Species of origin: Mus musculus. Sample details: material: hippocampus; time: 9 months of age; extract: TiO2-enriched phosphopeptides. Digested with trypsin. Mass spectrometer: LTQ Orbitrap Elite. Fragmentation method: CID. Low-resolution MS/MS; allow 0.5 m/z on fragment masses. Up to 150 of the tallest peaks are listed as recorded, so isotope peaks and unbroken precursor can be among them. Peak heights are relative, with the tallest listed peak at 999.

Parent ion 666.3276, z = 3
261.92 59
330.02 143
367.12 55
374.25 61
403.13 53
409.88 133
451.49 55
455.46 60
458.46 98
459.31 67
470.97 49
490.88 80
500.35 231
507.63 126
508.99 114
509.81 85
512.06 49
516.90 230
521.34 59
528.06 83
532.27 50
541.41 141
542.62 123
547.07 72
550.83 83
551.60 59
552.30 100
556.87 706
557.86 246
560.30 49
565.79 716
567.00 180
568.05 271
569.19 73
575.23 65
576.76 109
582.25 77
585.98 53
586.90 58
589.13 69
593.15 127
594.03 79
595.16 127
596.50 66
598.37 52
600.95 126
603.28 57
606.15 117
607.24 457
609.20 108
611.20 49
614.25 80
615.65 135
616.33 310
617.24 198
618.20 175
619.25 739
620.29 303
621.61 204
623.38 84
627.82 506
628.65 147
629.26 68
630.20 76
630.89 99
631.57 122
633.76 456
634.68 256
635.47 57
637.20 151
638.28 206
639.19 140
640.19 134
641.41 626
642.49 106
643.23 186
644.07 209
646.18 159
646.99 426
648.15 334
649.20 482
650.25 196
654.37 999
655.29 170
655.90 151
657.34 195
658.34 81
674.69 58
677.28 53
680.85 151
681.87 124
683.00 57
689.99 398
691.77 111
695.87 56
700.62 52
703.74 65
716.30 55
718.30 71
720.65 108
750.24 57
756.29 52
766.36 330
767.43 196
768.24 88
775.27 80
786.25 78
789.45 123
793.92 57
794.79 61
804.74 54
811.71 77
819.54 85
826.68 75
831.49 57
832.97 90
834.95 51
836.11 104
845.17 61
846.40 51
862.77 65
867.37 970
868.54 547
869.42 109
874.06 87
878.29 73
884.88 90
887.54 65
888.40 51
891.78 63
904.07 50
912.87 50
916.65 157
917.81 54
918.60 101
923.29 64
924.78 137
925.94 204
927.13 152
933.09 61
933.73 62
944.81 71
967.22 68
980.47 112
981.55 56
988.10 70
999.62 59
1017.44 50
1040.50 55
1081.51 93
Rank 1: PKS[Phospho]PEPEATLTFPFLDK - 99%
Chemical formula: C90H138N19O30P
Precursor error: +0.8 ppm
Bond coverage: 7 of 16
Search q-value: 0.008
Source protein: LIM and calponin homology domains-containing protein 1 (Limch1, Q3UH68)
Residues: 717-733
Taxon: Mus musculus
Precursor neutral mass: 1995.961 Da
Order not fixed by the main ion series: P1-P6, F12-D16
Peak annotations: b8-H3PO4++ 409.88 | y8++ 490.88 | b10-H3PO4++ 516.90 | y9++ 541.41 | b10-H2O++ 556.87 | b10++ 565.79 | y10++ 576.76 | b11-H2O++ 607.24 | b11++ 616.33 | y5 or b5 619.25 | prec-H3PO4+++ 633.76 | y11++ 641.41 | y12++ or b12++ 689.99 | b6 716.30 | y6 766.36 | y6 13C 767.43 | b15-H3PO4++ 819.54 | y7 867.37 | b16++ 925.94 | y8 980.47 | y8 13C 981.55 | b9 1017.44 | y9 1081.51